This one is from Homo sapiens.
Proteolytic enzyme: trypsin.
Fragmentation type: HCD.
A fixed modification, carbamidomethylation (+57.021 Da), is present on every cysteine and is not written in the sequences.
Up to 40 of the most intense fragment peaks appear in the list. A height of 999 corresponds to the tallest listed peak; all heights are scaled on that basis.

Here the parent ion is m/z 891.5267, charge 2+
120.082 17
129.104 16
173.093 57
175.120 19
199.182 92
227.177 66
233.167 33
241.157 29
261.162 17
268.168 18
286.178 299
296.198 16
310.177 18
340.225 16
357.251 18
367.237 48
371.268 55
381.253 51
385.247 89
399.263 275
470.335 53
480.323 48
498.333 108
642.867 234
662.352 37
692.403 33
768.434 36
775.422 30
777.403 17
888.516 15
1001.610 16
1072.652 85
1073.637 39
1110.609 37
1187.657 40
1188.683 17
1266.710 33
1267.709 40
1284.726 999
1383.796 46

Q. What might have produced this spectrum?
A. TALLVPN[+0.9840]ALIIATVTDR (prob. 0.99)

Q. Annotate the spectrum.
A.
175.120 y1 +R
662.352 y6
888.516 y8 +II
1001.610 y9 +L
1072.652 y10 +A
1284.726 y12 +PN[+0.9840]
642.867 y12++
1383.796 y13 +V
692.403 y13++
173.093 b2 +TA
286.178 b3 +L
399.263 b4 +L
498.333 b5 +V
1266.710 y12-H2O
1267.709 y12-NH3
268.168 b3-H2O
381.253 b4-H2O
480.323 b5-H2O
371.268 a4
470.335 a5
199.182 int(LL-CO)
227.177 int(LL)
385.247 int(IATV)

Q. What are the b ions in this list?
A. b2, b3, b4 and b5.

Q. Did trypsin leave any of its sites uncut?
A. None were missed.

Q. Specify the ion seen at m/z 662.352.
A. The ion at m/z 662.352 is y6, corresponding to the last 6 residues (ATVTDR), charge 1+.